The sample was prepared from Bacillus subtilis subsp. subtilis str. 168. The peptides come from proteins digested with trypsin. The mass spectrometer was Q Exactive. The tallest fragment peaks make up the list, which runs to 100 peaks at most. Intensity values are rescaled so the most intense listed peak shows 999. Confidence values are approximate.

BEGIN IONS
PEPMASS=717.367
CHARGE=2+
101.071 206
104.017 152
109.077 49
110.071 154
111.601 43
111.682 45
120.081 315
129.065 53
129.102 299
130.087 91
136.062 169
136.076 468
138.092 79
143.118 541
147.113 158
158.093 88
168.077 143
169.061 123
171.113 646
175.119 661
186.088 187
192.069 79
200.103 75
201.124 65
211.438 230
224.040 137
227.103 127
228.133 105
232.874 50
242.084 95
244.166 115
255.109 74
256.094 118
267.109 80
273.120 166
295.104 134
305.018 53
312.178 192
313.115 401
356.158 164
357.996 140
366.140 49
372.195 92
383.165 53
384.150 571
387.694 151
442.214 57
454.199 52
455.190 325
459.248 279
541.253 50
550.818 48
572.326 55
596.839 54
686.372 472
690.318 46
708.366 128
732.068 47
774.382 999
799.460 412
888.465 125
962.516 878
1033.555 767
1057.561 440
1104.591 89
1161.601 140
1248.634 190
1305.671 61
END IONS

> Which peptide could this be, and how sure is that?
QGSGAAYLNIFHR (99%)

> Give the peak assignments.
m/z 962.516: y7
m/z 1033.555: y8
m/z 175.119: y1
m/z 384.150: b5-17
m/z 686.372: y5
m/z 136.076: immonium Y
m/z 799.460: y6
m/z 313.115: b4-17
m/z 455.190: b6-17
m/z 120.081: immonium F
m/z 459.248: y3
m/z 101.071: a1
m/z 312.178: y2
m/z 1248.634: y11
m/z 186.088: b2
m/z 273.120: b3
m/z 110.071: immonium H
m/z 168.077: b2-18
m/z 1161.601: y10
m/z 708.366: precursor-18^2+
m/z 169.061: b2-17
m/z 256.094: b3-17
m/z 228.133: internal-LN
m/z 1104.591: y9
m/z 158.093: a2
m/z 200.103: internal-GAA
m/z 255.109: b3-18
m/z 1305.671: y12
m/z 442.214: y3-17
m/z 572.326: y4
m/z 129.065: internal-GA
m/z 383.165: b5-18
m/z 454.199: b6-18

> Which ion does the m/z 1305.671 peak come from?
Peak m/z 1305.671 -> y12: the last 12 residues (GSGAAYLNIFHR), charge 1+.

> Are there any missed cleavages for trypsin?
None were missed.

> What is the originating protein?
Ribonucleoside-diphosphate reductase subunit alpha (nrdE, P50620), residues 244 to 256.

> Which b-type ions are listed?
b2 and b3.